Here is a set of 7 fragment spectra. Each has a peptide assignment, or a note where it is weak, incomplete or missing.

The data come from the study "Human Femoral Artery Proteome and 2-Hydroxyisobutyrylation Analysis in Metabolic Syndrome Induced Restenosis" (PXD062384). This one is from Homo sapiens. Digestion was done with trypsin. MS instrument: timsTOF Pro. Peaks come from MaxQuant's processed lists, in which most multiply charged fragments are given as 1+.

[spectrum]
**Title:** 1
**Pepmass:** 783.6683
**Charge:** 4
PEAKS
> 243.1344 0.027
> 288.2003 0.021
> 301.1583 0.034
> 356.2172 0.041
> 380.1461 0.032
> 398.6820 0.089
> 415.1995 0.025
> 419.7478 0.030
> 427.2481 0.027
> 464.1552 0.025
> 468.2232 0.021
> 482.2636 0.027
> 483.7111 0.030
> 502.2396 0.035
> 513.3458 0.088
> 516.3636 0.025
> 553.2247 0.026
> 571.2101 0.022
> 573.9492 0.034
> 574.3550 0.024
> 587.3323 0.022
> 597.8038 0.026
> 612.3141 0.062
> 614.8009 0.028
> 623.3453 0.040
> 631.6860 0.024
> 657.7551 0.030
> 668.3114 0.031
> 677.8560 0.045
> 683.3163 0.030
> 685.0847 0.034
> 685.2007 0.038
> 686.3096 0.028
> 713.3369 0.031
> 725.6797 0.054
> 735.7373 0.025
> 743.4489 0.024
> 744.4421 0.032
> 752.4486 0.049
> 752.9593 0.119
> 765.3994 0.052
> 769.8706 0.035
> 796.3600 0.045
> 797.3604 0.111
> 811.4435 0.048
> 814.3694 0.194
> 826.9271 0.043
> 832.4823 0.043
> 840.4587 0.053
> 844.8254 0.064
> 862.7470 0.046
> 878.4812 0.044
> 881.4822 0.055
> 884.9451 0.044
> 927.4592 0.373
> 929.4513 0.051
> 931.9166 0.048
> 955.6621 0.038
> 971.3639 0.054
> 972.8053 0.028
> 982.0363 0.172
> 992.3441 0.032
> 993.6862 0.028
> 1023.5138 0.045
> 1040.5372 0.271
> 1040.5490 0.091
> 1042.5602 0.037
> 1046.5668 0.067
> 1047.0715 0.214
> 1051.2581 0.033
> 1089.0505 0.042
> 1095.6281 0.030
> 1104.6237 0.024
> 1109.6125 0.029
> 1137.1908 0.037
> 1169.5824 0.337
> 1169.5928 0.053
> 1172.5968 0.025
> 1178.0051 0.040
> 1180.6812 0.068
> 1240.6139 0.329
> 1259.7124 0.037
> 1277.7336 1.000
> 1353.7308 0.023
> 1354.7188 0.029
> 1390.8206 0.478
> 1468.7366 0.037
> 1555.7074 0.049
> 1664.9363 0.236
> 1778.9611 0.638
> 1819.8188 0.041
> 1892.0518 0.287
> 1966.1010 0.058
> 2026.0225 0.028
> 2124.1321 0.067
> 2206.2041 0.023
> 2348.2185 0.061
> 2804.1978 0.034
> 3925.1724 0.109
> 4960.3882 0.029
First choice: KDGNAS[Dehydrated]GTTLLEALDC[Carbamidomethyl]ILPPTRPTDKPLR
ID confidence: speculative, 35%
Alternatives: KD[Dehydrated]GNASGTTLLEALDC[Carbamidomethyl]ILPPTRPTDKPLR [speculative, 20%]; KDGNASGT[Dehydrated]TLLEALDC[Carbamidomethyl]ILPPTRPTDKPLR [speculative, 15%]; KDGNASGTT[Dehydrated]LLEALDC[Carbamidomethyl]ILPPTRPTDKPLR [speculative, 15%]; other [speculative, 15%]
The peaks do not settle the modification site.
Fragment matches, assuming the first:
y2: 288.2003
y4: 513.3458
y10: 1180.6812
y11: 1277.7336
y12: 1390.8206
y13++: 752.4486
y14++: 832.4823
y15: 1778.9611
y16: 1892.0518
y17++: 982.0363
y18++: 1046.5668
y19+++: 735.7373
b4: 415.1995
b9: 814.3694
b10: 927.4592
b11: 1040.5372
b12: 1169.5824
b13: 1240.6139
b15: 1468.7366
y6-H2O++: 356.2172
y11-H2O: 1259.7124
y13-H2O++: 743.4489
y15-NH3++: 881.4822
b5-H2O: 468.2232
b9-H2O: 796.3600
b9-H2O++: 398.6820
b11-NH3: 1023.5138
internal LE: 243.1344

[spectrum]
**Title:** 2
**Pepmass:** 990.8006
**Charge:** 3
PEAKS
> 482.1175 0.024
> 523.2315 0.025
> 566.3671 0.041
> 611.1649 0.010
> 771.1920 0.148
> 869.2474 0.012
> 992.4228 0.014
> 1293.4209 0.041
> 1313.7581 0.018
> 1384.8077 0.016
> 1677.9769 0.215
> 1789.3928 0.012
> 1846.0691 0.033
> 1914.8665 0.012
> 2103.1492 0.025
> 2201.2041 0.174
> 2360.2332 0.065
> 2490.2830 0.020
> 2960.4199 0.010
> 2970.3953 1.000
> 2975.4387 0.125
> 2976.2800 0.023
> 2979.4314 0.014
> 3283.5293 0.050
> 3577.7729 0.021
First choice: C[Cysteinyl]C[Carbamidomethyl]VEC[Carbamidomethyl]PPC[Carbamidomethyl]PAPPVAGPSVFLFPPKPK
ID confidence: tentative, 40%
Alternatives: other [tentative, 60%]
Fragment matches:
y5: 566.3671
y12: 1313.7581
y13: 1384.8077
y16: 1677.9769
y18: 1846.0691
y20: 2103.1492
y22: 2360.2332
b3: 482.1175
b4: 611.1649
b5: 771.1920
b10: 1293.4209
p: 2970.3953
internal PPC[Carbamidomethyl]PA: 523.2315

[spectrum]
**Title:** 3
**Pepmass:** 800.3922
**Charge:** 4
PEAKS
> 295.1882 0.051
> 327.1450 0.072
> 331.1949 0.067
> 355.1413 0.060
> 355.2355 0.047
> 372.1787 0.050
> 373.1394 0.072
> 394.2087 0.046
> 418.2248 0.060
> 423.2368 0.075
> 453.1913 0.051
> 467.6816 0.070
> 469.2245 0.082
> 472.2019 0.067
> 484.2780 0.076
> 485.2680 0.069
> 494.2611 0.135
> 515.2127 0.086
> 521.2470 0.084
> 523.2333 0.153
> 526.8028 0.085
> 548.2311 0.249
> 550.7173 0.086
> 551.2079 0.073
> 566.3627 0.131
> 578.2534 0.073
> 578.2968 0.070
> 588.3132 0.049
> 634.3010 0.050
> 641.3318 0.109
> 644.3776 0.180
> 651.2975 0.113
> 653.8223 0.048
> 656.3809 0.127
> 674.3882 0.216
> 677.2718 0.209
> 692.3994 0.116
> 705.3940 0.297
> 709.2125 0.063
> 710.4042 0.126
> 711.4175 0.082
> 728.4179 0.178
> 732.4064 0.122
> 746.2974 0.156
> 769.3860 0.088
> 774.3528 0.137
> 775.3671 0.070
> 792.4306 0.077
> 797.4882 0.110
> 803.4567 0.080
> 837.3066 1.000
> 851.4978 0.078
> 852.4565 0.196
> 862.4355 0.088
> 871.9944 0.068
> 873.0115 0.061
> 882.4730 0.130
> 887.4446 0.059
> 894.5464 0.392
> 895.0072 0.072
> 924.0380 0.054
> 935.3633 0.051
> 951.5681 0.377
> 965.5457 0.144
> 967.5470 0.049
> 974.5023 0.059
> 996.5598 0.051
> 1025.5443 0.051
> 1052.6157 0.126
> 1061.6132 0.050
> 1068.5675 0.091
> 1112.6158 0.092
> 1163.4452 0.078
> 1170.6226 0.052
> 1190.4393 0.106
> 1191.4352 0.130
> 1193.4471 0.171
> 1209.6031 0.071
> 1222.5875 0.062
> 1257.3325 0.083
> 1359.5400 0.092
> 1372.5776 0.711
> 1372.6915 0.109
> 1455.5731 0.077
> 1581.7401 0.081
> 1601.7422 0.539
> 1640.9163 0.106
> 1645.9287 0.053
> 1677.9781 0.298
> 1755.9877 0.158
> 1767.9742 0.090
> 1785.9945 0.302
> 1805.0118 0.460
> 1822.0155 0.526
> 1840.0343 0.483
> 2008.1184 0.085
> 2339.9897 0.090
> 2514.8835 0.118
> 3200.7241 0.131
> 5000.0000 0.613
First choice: KC[Carbamidomethyl]C[Carbamidomethyl]VEC[Carbamidomethyl]PPC[Carbamidomethyl]PAPPVAGPSVFLFPPK[Hex]PK
ID confidence: speculative, 30%
Alternatives: KC[Carbamidomethyl]C[Carbamidomethyl]VEC[Carbamidomethyl]PPC[Carbamidomethyl]PAPPVAGPSVFLFPPKPK[Hex] [speculative, 10%]; other [tentative, 60%]
The peaks do not settle the modification site.
Fragment matches, assuming the first:
y5: 728.4179
y14: 1645.9287
y15++: 871.9944
y16: 1840.0343
y18: 2008.1184
b4: 548.2311
b5: 677.2718
b6: 837.3066
b7++: 467.6816
b9: 1191.4352
b11: 1359.5400
y16-H2O: 1822.0155
a9: 1163.4452
internal C[Carbamidomethyl]PP: 355.1413
internal PPC[Carbamidomethyl]PA: 523.2333

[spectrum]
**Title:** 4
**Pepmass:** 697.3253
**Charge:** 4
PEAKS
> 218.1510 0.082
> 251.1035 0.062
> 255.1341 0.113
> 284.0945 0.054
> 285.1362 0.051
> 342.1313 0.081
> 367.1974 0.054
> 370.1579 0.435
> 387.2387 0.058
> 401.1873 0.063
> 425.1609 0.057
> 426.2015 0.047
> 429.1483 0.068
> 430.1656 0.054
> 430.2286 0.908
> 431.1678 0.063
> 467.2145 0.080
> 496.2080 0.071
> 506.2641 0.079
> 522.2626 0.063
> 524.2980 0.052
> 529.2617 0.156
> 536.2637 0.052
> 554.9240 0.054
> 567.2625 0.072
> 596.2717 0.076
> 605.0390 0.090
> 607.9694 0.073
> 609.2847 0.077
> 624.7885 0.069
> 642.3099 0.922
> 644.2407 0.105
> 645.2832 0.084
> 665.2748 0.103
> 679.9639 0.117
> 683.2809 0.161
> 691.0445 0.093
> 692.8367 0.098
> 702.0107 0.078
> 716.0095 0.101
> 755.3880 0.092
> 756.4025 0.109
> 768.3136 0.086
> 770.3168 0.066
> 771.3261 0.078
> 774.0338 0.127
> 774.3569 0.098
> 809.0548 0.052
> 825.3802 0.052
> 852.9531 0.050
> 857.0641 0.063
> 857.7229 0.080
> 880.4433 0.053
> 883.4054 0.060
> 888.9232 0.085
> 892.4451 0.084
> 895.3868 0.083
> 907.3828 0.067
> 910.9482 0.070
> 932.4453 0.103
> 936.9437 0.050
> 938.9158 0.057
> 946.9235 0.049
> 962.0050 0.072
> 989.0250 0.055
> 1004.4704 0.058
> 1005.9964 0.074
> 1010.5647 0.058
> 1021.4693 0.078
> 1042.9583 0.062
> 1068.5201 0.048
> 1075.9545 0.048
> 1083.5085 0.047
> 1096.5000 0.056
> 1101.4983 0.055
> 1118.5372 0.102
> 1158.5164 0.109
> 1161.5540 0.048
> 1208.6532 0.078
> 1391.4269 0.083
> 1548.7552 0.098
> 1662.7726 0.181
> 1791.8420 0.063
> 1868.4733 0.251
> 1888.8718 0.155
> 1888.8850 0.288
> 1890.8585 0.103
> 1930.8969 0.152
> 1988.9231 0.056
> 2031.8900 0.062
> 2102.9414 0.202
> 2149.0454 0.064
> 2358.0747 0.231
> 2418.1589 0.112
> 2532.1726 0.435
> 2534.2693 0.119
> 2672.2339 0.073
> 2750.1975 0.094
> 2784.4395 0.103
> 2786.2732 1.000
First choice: [Delta:H(2)C(2)]-IDDPTDSKPEDWDKPEHIPDPDAK
ID confidence: good, 90%
Alternatives: none found
Precursor error: +0.1 ppm
Share of listed intensity explained: 51%
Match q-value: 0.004
Protein's organism: Homo sapiens
Fragment matches:
y2: 218.1510
y4: 430.2286
y6: 642.3099
y7: 755.3880
y8: 892.4451
y10: 1118.5372
y14: 1662.7726
y14+++: 554.9240
y15: 1791.8420
y16: 1888.8718
y18+++: 702.0107
y20+++: 774.0338
y21++++: 605.0390
y22: 2532.1726
b2: 255.1341
b3: 370.1579
b4: 467.2145
b6: 683.2809
b7: 770.3168
b15++: 883.4054
b17: 2031.8900
b22+++: 857.0641
y9-NH3: 1004.4704
y19-NH3++: 1101.4983
b6-H2O: 665.2748
b16-H2O++: 938.9158
p: 2786.2732
internal PED: 342.1313
internal PTDSK: 529.2617
internal PEDWDK: 771.3261

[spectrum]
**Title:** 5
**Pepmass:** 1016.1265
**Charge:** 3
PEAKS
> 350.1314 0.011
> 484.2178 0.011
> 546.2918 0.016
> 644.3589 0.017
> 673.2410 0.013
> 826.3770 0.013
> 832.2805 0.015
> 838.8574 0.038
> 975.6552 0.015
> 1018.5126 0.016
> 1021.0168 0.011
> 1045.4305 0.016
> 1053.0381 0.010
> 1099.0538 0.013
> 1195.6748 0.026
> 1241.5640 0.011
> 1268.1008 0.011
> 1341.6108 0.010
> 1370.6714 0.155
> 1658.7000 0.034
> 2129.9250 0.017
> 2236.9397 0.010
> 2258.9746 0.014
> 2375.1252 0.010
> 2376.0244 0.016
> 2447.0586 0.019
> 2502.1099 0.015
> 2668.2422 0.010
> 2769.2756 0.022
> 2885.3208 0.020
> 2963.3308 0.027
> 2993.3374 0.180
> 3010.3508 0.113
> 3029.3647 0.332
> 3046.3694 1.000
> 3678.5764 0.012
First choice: unknown

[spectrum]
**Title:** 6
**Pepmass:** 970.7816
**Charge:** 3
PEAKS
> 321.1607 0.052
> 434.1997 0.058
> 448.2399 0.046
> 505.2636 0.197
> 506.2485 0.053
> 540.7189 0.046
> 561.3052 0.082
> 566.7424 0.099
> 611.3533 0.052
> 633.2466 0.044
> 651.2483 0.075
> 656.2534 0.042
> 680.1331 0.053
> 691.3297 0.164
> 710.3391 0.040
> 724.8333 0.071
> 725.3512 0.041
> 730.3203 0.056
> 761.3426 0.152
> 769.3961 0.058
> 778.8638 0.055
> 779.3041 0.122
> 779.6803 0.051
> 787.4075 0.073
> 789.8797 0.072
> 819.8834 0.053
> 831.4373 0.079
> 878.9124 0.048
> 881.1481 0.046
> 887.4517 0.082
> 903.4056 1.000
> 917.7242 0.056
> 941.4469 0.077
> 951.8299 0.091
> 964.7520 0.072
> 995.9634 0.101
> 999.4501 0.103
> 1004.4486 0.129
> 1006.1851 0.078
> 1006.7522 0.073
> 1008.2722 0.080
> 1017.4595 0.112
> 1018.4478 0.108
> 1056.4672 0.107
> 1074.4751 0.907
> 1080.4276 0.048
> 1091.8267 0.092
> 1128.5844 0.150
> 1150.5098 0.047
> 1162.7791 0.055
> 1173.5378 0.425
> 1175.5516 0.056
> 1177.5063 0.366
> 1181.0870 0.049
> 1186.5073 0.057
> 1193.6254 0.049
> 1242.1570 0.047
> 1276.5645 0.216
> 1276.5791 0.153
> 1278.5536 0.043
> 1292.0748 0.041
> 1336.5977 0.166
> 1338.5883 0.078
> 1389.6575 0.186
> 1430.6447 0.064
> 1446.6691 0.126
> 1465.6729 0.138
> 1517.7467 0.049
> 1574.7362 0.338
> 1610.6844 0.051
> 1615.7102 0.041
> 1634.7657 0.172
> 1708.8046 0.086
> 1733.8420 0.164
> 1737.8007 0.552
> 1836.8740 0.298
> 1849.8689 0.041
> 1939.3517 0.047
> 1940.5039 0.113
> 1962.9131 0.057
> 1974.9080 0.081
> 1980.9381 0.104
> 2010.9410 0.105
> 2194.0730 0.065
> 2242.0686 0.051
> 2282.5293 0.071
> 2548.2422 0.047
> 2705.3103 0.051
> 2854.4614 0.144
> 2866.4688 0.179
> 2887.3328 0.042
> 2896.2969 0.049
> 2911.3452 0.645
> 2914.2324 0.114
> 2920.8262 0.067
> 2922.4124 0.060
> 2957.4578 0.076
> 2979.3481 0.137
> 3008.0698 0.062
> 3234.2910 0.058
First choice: C[Cysteinyl]ISEVQANNVVLGQYVGNPDGEGEATK
ID confidence: good, 85%
Alternatives: other [speculative, 15%]
Precursor error: +2.0 ppm
Share of listed intensity explained: 50%
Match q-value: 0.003
Protein's organism: Homo sapiens
Fragment matches:
y4: 448.2399
y5: 505.2636
y7: 691.3297
y9: 903.4056
y10: 1017.4595
y11: 1074.4751
y12: 1173.5378
y13: 1336.5977
y15++: 761.3426
y16: 1634.7657
y17: 1733.8420
b5: 651.2483
b6: 779.3041
b10: 1177.5063
b11: 1276.5645
b12: 1389.6575
b13: 1446.6691
b14: 1574.7362
b15: 1737.8007
b16: 1836.8740
y10-H2O: 999.4501
y11-H2O: 1056.4672
y22-H2O: 2242.0686
b5-H2O: 633.2466

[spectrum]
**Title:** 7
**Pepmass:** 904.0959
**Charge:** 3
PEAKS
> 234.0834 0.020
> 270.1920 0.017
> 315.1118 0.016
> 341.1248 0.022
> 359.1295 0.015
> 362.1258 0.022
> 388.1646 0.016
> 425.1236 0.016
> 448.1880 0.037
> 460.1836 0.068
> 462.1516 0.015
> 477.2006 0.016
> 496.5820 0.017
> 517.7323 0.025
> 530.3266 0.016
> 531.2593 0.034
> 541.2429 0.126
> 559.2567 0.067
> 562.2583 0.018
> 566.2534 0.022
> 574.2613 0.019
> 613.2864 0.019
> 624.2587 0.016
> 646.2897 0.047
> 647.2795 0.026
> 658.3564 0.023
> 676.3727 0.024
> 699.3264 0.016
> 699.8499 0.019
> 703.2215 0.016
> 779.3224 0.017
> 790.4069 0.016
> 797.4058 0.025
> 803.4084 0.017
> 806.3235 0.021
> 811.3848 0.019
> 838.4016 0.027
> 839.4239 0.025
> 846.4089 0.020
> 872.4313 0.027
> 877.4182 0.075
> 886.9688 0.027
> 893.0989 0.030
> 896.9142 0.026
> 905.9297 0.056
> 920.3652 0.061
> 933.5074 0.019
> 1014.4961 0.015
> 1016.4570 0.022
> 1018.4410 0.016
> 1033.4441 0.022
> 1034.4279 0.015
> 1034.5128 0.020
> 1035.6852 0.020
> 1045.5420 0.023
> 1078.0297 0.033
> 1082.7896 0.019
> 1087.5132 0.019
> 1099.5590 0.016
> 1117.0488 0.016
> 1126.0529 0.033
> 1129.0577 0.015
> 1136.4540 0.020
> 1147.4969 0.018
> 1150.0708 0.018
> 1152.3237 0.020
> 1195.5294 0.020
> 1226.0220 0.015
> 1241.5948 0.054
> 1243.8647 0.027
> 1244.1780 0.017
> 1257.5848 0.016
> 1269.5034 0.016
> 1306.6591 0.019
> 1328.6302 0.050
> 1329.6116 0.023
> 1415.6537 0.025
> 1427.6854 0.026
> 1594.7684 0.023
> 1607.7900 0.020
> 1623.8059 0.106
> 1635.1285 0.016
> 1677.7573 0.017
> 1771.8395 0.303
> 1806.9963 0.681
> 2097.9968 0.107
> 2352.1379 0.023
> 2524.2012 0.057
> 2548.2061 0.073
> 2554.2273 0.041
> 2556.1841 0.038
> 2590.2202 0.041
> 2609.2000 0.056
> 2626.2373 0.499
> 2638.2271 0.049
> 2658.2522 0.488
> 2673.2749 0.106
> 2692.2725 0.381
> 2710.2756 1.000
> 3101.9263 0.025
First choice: TPC[Carbamidomethyl]TVSC[Carbamidomethyl]NIPVVSGK[Hex]EC[Carbamidomethyl]EEIIR
ID confidence: speculative, 35%
Alternatives: other [fair, 65%]
Fragment matches:
y4: 530.3266
y13++: 839.4239
y18++: 1126.0529
y19: 2352.1379
y21: 2609.2000
b4: 460.1836
b5: 559.2567
b6: 646.2897
b7: 806.3235
b8: 920.3652
b9: 1033.4441
b12: 1328.6302
b13: 1415.6537
y2-H2O: 270.1920
y14-H2O++: 886.9688
y18-H2O++: 1117.0488
b3-H2O: 341.1248
b5-H2O: 541.2429
a5: 531.2593
p: 2710.2756